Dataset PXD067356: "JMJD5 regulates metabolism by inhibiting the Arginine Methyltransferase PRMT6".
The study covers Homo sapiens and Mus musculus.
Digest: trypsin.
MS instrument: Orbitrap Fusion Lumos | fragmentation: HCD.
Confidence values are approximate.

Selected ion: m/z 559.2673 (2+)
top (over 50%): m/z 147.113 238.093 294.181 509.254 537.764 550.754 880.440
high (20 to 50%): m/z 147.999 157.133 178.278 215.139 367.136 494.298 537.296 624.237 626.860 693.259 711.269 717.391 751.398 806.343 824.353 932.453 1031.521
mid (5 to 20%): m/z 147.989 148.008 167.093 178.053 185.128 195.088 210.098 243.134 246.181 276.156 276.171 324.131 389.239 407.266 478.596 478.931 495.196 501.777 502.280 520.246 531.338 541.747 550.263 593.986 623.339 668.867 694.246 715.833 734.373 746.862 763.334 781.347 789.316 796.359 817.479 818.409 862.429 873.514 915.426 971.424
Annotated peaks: 147.11 = y1 +K, 294.18 = y2 +F, 407.27 = y3 +L, 494.30 = y4 +S, 623.34 = y5 +E, 751.40 = y6 +Q, 880.44 = y7 +E, 509.25 = y8²⁺ +H, 238.09 = b2 +(carb)-GH, 367.14 = b3 +E, 495.20 = b4 +Q, 624.24 = b5 +E, 711.27 = b6 +S, 824.35 = b7 +L, 971.42 = b8 +F, 276.17 = y2-H2O, 734.37 = y6-NH3, 862.43 = y7-H2O, 693.26 = b6-H2O, 694.25 = b6-NH3, 806.34 = b7-H2O, 210.10 = a2, 796.36 = a7, 550.26 = precursor-H2O²⁺, 550.75 = precursor-NH3²⁺
Peptide call: (carb)-GHEQESLFK - 90%
Modifications: carbamylation on the N-terminus; Formula: C48H72N14O17; Mass error: +0.1 ppm; Explained intensity: 57%; Bond coverage: 8 of 8; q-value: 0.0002; Observed mass: 1116.520 Da; Order not shown by the fragments: none